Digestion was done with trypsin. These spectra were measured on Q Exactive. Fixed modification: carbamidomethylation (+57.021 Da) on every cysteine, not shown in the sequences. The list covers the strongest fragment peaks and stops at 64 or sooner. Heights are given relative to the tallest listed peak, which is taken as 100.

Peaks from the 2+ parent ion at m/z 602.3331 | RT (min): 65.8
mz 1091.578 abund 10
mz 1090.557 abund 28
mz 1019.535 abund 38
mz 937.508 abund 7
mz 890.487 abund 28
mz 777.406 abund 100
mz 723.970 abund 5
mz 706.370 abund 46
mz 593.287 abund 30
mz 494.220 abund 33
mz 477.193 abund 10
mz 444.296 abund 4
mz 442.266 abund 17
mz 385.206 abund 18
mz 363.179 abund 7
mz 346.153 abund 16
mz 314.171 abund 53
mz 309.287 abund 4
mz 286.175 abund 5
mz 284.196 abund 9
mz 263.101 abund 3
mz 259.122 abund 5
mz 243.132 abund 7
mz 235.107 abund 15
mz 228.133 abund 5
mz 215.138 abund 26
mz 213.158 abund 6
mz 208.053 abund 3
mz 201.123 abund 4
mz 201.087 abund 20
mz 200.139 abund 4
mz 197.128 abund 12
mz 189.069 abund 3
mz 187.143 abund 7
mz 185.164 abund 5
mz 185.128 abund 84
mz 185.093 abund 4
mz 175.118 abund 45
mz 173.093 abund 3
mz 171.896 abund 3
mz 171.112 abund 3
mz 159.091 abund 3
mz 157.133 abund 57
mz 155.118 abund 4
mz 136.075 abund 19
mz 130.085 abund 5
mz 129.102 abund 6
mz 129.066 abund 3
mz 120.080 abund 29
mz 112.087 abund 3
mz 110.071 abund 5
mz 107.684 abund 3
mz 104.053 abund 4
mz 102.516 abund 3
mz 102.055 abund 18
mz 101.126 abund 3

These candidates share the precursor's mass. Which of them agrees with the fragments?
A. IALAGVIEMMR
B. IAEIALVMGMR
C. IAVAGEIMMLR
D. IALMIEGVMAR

Which one? B, IAEIALVMGMR. How many b and y ions does each candidate match? 4 for A, 10 for B, 5 for C and 4 for D.

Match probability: 99%
Annotated peaks: 777.406 [y(7)], 185.128 [b(2)], 157.133 [a(2)], 314.171 [b(3)], 706.370 [y(6)], 175.118 [y(1)], 1019.535 [y(9)], 494.220 [y(4)], 593.287 [y(5)], 890.487 [y(8)], 215.138 [internal EI-CO], 201.087 [internal AE], 102.055 [immonium E], 385.206 [internal AEIA], 346.153 [y(3)-NH3], 477.193 [y(4)-NH3], 284.196 [internal ALV], 243.132 [internal EI], 363.179 [y(3)], 213.158 [internal LV], 286.175 [a(3)], 185.164 [internal LV-CO], 104.053 [immonium M], 189.069 [internal MG], 112.087 [immonium R-NH3], 173.093 [internal AE-CO]